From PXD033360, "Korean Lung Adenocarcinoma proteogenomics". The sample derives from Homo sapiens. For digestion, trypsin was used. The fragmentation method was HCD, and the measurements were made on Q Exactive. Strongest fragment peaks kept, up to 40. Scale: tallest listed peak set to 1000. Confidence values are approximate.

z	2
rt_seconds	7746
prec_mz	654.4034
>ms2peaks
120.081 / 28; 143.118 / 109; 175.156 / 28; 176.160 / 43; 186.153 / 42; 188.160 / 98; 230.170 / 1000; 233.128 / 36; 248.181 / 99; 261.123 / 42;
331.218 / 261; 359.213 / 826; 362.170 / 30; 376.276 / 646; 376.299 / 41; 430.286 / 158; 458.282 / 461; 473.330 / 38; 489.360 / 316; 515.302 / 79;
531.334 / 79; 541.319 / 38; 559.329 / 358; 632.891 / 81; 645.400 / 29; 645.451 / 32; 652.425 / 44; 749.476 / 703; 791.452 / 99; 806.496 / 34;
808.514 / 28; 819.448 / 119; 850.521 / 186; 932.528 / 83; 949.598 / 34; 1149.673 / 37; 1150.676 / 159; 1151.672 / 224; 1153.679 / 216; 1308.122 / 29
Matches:
  [+229.1629]-EVTPYIK[+229.1629]: 0.99
Modified residues: a TMT 6/10/11-plex tag on the N-terminus and a TMT 6/10/11-plex tag on K7
Calculated mass: 1306.7902 Da
Precursor mass error: +1.5 ppm
Share of listed intensity explained: 79%
From protein: Beta-2-syntrophin (SNTB2, Q13425)
Protein positions: 199-205
Observed mass: 1306.792 Da
Peak annotations:
230.170 → cleaved tag
359.213 → b1+
749.476 → y4+
376.276 → y1+
458.282 → b2+
559.329 → b3+
489.360 → y2+
331.218 → a1+
850.521 → y5+
430.286 → a2+
819.448 → b5+
791.452 → a5+
932.528 → b6+
531.334 → a3+
652.425 → y3+
261.123 → PY internal
541.319 → b3-H2O+
233.128 → PY-CO internal
949.598 → y6+
362.170 → TPY internal
645.400 → prec-H2O++